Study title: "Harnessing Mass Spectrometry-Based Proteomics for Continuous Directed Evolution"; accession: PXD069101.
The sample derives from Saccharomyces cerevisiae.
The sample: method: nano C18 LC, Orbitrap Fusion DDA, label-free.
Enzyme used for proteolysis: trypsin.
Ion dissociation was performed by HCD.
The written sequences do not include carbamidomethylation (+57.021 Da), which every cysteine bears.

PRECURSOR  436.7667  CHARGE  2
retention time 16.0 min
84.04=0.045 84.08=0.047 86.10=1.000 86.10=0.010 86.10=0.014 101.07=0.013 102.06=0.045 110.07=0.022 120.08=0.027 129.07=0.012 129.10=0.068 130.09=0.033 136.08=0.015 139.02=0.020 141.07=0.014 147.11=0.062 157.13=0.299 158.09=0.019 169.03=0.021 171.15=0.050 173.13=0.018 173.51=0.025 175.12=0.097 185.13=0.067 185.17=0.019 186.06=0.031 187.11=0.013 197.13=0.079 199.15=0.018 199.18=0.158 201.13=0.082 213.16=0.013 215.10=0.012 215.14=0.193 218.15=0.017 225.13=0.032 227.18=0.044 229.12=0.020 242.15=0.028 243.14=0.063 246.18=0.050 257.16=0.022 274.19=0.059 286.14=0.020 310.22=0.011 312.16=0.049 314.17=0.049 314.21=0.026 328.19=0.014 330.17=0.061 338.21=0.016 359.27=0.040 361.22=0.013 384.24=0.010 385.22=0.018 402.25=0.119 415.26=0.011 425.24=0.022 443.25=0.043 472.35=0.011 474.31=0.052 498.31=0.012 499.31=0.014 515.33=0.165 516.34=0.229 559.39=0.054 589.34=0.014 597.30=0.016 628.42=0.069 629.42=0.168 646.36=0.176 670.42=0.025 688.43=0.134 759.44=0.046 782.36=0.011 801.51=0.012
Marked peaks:
imm(L/I): 86.10
y1-NH3+: 158.09
y1+: 175.12
a2+: 199.18
b2+: 227.18
int. LGD: 286.14
int. DLV: 328.19
y3+: 361.22
y4+: 474.31
y5+: 589.34
y6+: 646.36
y7+: 759.44
Candidate: LLGDLVSR
Conf.: good
Alternative assignments: n/a
Chemical formula: C38H69N11O12 | Error: +7.0 ppm | Share of listed intensity explained: 35% | Protein: Uncharacterized protein YGL117W (YGL117W, P53133) | Residues: 148-155 | Observed mass: 871.519 Da | Residues the ladder does not order: V6-S7